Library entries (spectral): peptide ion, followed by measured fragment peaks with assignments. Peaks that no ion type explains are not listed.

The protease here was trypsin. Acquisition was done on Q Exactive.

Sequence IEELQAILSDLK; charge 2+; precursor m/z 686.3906
101.07 (11) Q immonium
102.06 (16) E immonium
129.10 (49) y1-H2O
130.09 (16) y1-NH3
147.11 (21) y1
215.14 (79) a2
243.13 (100) b2
260.20 (40) y2
316.15 (11) internal LSD
372.18 (50) b3
462.26 (20) y4
575.34 (21) y5
688.42 (9) y6
759.46 (37) y7
870.49 (12) y8-NH3
1000.61 (11) y9
1129.65 (13) y10
Estimated confidence: secure

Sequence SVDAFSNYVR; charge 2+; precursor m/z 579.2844
87.06 (8) N immonium
120.08 (17) F immonium
136.08 (15) Y immonium
159.08 (3) internal DA-CO
159.11 (100) a2
169.10 (3) b2-H2O
175.12 (11) y1
187.07 (6) internal DA
187.11 (33) b2
215.10 (3) internal VD
302.13 (16) b3
373.17 (2) b4
551.29 (3) y4
638.33 (20) y5
785.39 (17) y6
856.43 (13) y7
971.46 (25) y8
Estimated confidence: secure

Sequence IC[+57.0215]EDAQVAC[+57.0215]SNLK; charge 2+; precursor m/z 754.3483
129.10 (57) y1-H2O
130.09 (15) y1-NH3
133.04 (72) C(cam) immonium
147.11 (49) y1
246.13 (41) a2
260.20 (14) y2
274.12 (100) b2
403.17 (12) b3
461.27 (15) y4
621.30 (37) y5
692.34 (89) y6
791.41 (53) y7
919.47 (19) y8
990.50 (34) y9
1105.53 (45) y10
1234.57 (39) y11
Estimated confidence: secure